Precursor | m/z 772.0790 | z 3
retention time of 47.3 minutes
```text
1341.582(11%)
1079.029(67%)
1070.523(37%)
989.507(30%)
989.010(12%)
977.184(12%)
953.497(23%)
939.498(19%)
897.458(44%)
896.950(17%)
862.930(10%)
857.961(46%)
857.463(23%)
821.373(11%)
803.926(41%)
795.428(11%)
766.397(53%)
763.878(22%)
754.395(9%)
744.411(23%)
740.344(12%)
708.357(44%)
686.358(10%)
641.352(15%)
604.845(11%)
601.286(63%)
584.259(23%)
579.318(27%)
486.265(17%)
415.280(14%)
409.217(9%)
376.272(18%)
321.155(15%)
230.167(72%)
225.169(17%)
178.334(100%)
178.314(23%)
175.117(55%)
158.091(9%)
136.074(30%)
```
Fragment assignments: 175.117 -> y1, 409.217 -> y3, 579.318 -> y5, 708.357 -> y6, 641.352 -> y9^2, 857.463 -> y13^2, 486.265 -> b4, 601.286 -> b5, 821.373 -> b7, 803.926 -> b12^2, 896.950 -> b14^2, 953.497 -> b15^2, 989.010 -> b16^2, 158.091 -> y1-NH3, 321.155 -> y2-NH3, 584.259 -> b5-NH3, 795.428 -> b12-NH3^2, 766.397 -> precursor-NH3^3, 136.074 -> Y immonium, 230.167 -> whole tag
Assignment: RLSEDYGVLK(tmt)TDEGIAYR - 0.99
Modified residues: a TMT 6/10/11-plex tag on K10; Theoretical neutral mass: 2313.2168 Da; Matched intensity: 52%; Backbone bonds with an ion: 10 of 17; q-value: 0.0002; Precursor neutral mass: 2313.215 Da; Order not shown by the fragments: R1-E4, Y6-G7, V8-L9, K10-D12

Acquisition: The sample analysed here came from Homo sapiens. Sample conditions: material: cultured cells. Digestion enzyme: trypsin. Note that the data were acquired on Orbitrap Fusion Lumos with HCD fragmentation.